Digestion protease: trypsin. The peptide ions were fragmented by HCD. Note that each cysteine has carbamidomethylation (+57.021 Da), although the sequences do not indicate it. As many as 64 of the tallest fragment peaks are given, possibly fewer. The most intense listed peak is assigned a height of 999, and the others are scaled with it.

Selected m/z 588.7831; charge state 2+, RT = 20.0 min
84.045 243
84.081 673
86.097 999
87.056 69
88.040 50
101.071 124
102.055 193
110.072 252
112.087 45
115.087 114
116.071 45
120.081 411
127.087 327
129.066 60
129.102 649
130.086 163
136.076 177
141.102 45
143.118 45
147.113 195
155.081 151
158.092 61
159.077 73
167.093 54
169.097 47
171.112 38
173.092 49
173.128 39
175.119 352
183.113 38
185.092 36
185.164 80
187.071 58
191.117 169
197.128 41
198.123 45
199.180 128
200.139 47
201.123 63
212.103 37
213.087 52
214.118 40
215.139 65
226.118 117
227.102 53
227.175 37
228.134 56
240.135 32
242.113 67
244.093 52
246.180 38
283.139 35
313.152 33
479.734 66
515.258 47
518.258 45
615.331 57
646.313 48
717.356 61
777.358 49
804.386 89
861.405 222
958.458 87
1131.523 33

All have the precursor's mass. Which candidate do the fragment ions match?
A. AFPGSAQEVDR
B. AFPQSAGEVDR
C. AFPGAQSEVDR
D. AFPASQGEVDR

A, AFPGSAQEVDR. b and y ion matches: 8 for A, 6 for B, 6 for C and 5 for D.

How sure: very strong, 99%
Explained peaks:
ion	m/z
imm(F)	120.081
y1	175.119
imm(E-H2O)	84.045
y8	861.405
imm(E)	102.055
a2	191.117
imm(Q)	101.071
y7	804.386
y9	958.458
internal PGS	242.113
y9++	479.734
y1-NH3	158.092
y6	717.356
imm(D)	88.040
y5	646.313
y4	518.258
imm(R-NH3)	112.087
internal PGSA	313.152